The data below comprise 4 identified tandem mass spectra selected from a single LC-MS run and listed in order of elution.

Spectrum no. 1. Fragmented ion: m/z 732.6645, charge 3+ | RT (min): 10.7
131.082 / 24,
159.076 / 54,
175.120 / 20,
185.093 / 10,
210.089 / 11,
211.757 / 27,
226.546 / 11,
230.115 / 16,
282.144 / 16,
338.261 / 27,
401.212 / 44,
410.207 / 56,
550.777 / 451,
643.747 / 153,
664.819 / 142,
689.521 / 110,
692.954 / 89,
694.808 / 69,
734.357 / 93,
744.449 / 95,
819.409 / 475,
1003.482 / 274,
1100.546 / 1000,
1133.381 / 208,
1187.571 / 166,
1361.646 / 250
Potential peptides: {"SAASSSSDAASSSPPSPPSHPER": "fairly confident"}
Elemental formula: C88H138N28O38
Matched intensity: 73%
Measured neutral mass: 2194.972 Da
Fragment matches: y1 175.120, y3 401.212, y7 819.409, y7++ 410.207, y9 1003.482, y10 1100.546, y10++ 550.777, y11 1187.571, y13 1361.646, b2 159.076, b3 230.115, a2 131.082, int(SP) 185.093, int(SPP) 282.144

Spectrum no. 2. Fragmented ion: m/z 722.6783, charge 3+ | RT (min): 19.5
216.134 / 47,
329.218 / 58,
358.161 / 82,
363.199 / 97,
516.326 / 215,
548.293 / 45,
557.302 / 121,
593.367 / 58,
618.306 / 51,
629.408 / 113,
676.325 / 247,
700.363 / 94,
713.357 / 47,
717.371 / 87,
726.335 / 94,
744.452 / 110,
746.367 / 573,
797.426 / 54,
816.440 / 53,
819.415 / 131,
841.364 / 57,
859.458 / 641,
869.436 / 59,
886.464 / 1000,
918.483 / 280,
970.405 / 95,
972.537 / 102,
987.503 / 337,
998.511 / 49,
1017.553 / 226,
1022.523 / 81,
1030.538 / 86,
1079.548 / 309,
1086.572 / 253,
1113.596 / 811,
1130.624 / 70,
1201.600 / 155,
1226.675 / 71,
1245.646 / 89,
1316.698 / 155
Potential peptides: {"EDEEKLDEVGYDDIGGVRK": "fairly confident"}
Elemental formula: C91H144N24O37
Matched intensity: 23%
Measured neutral mass: 2165.013 Da
Fragment matches: y5 516.326, y6 629.408, y8 859.458, y9 1022.523, y10 1079.548, b6-H2O 726.335, b7-H2O 841.364, b8-H2O 970.405, int(LDE) 358.161

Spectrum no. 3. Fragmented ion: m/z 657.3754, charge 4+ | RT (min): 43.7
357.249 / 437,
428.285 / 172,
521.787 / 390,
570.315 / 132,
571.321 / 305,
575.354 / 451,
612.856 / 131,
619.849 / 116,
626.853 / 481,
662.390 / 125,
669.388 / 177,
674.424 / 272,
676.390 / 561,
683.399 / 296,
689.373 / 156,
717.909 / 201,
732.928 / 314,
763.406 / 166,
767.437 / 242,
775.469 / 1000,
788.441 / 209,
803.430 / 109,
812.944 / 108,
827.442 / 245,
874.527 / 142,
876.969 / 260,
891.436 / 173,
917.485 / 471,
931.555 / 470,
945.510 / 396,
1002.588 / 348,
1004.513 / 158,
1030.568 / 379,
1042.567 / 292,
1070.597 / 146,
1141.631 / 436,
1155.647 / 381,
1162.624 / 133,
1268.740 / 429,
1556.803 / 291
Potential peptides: {"VPPTLKPEHAAPLLC(+57.02)AGVTVFAPLK": "confident"}
Elemental formula: C123H200N30O31S
Matched intensity: 48%
Measured neutral mass: 2625.472 Da
Fragment matches: y3 357.249, y4 428.285, y5 575.354, y6 674.424, y7 775.469, y8 874.527, y9 931.555, y10 1002.588, y11 1162.624, b10 1070.597, b11 1141.631, b11++ 571.321, b12++ 619.849, b13++ 676.390, b14++ 732.928, b15++ 812.944, b17++ 876.969

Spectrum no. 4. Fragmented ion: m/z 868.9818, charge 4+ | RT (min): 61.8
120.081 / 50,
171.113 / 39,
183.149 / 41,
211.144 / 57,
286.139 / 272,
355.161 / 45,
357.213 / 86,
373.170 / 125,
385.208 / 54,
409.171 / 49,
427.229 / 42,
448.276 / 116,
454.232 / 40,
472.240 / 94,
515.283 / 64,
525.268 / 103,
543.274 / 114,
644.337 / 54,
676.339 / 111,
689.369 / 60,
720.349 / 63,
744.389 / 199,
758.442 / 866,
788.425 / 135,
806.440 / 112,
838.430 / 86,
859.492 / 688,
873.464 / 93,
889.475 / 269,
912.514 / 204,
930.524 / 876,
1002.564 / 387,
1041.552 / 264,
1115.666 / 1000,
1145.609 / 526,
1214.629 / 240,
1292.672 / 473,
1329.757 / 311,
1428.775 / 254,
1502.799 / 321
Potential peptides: {"GLDVSAVDVPVIGGHAGVTILPLFSQATPNVTLSK": "fairly confident"}
Elemental formula: C157H258N40O48
Matched intensity: 65%
Measured neutral mass: 3471.898 Da
Fragment matches: y4 448.276, y7 758.442, y8 859.492, y9 930.524, y11 1145.609, y12 1292.672, y14 1502.799, b2 171.113, b3 286.139, b4 385.208, b5 472.240, b6 543.274, b16++ 744.389, y9-H2O 912.514, y10-NH3 1041.552, b5-H2O 454.232, b6-H2O 525.268, b9-H2O 838.430, a4 357.213, a6 515.283, int(LP-CO) 183.149, int(LP) 211.144, int(DVSA) 373.170, int(PLFSQA) 644.337, immonium F 120.081

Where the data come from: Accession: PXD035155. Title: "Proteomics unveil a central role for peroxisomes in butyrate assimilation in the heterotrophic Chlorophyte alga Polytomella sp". Sample origin: Polytomella sp. SAG 198.80. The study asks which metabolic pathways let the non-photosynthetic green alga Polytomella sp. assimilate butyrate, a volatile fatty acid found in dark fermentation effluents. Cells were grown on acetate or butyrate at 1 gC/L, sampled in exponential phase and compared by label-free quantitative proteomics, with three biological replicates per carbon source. The sample: strain: SAG 198.80; material: cells; medium: HBP medium with butyrate (1 gC/L); time: exponential growth phase. The proteins had been digested by trypsin. Analysis was carried out on Q Exactive HF.